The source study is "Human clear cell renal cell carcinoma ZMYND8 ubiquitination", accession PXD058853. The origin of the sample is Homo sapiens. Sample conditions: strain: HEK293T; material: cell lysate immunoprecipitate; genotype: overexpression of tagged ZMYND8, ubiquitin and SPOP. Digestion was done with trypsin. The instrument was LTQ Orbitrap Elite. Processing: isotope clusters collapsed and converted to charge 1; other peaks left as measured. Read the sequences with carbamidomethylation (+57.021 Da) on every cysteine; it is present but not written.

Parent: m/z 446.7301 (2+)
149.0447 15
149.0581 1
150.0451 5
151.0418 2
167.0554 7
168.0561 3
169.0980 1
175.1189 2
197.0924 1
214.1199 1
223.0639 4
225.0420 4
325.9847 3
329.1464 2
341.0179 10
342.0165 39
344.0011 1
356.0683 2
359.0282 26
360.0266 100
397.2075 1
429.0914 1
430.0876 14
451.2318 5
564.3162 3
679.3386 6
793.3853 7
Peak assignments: {"175.12": "y(1)", "197.09": "b(2)-NH3", "214.12": "b(2)", "329.15": "b(3)", "451.23": "y(3)", "564.32": "y(4)", "679.34": "y(5)", "793.39": "y(6)"}
Candidate: VNDIFER
Estimated probability: 0.90
Modified residues: none | Share of listed intensity explained: 10% | Backbone bonds with an ion: 5 of 6 | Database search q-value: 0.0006 | Precursor neutral mass: 891.446 Da